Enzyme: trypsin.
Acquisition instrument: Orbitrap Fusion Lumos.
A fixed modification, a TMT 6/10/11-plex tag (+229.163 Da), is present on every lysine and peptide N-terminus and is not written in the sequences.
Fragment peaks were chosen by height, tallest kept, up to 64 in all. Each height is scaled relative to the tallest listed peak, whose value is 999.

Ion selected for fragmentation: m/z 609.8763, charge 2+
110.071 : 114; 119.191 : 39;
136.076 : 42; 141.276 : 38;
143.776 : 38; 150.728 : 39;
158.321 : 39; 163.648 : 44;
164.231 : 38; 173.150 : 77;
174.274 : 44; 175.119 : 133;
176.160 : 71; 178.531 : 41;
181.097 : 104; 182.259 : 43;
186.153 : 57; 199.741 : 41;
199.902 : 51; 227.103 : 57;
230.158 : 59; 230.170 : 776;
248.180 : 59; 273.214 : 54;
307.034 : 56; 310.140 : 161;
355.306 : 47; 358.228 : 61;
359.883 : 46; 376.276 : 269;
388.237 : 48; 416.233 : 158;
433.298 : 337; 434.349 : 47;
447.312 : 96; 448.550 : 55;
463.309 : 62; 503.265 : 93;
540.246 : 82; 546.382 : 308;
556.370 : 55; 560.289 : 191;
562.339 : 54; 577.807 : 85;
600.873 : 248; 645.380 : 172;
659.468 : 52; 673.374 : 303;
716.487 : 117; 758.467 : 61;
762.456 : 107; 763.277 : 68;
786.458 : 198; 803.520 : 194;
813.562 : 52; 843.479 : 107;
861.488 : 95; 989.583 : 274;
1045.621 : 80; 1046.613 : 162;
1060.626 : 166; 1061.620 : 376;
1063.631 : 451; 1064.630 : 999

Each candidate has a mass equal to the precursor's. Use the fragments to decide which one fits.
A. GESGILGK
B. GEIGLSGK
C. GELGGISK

Answer: A
b and y ions with a match: 12 for A, 6 for B and 5 for C.

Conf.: confident
Matched peaks:
mz,ion
230.17,cleaved tag
376.28,y1
388.24,a2
416.23,b2
433.30,y2
503.27,b3
546.38,y3
560.29,b4
600.87,parent-H2O 2+
645.38,a5
659.47,y4
673.37,b5
716.49,y5
758.47,a6
786.46,b6
803.52,y6
843.48,b7